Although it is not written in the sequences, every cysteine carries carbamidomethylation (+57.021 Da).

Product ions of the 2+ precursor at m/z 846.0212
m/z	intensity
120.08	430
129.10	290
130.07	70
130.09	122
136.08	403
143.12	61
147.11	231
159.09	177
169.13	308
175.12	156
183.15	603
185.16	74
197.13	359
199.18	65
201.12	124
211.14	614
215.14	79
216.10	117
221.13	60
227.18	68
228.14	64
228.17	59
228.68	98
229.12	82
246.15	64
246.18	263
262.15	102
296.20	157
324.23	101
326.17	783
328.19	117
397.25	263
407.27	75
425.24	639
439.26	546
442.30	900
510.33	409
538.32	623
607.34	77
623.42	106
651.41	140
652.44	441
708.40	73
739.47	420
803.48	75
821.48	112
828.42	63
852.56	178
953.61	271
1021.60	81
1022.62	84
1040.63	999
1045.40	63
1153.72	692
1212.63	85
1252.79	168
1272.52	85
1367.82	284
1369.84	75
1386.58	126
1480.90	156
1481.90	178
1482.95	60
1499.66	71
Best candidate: LPLDVISTLSPLPVVK [50%]; or LPLDVISTISPLPVVK [50%]
Leucine and isoleucine cannot be told apart here.
Precursor neutral mass: 1690.028 Da
Peak assignments (best match):
120.08	430	unassigned
129.10	290	y1-H2O
130.07	70	unassigned
130.09	122	y1-NH3
136.08	403	unassigned
143.12	61	unassigned
147.11	231	y1
159.09	177	unassigned
169.13	308	internal-PV-CO
175.12	156	unassigned
183.15	603	a2
185.16	74	unassigned
197.13	359	internal-PV
199.18	65	unassigned
201.12	124	internal-IS
211.14	614	b2
215.14	79	internal-TL
216.10	117	unassigned
221.13	60	unassigned
227.18	68	unassigned
228.14	64	unassigned
228.17	59	y2-H2O
228.68	98	unassigned
229.12	82	internal-LD
246.15	64	unassigned
246.18	263	y2
262.15	102	unassigned
296.20	157	internal-PVV
324.23	101	b3
326.17	783	internal-PLD
328.19	117	internal-LDV
397.25	263	unassigned
407.27	75	internal-PLPV
425.24	639	internal-PLDV
439.26	546	b4
442.30	900	y4
510.33	409	a5
538.32	623	b5
607.34	77	unassigned
623.42	106	a6
651.41	140	b6
652.44	441	y6
708.40	73	unassigned
739.47	420	y7
803.48	75	unassigned
821.48	112	b8-H2O
828.42	63	unassigned
852.56	178	y8
953.61	271	y9
1021.60	81	b10-H2O
1022.62	84	y10-H2O
1040.63	999	y10
1045.40	63	unassigned
1153.72	692	y11
1212.63	85	unassigned
1252.79	168	y12
1272.52	85	unassigned
1367.82	284	y13
1369.84	75	unassigned
1386.58	126	unassigned
1480.90	156	y14
1481.90	178	y14 iso1
1482.95	60	unassigned
1499.66	71	unassigned

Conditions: The protease here was trypsin. The peptide ions were fragmented by HCD; the mass spectrometer was Q Exactive HF.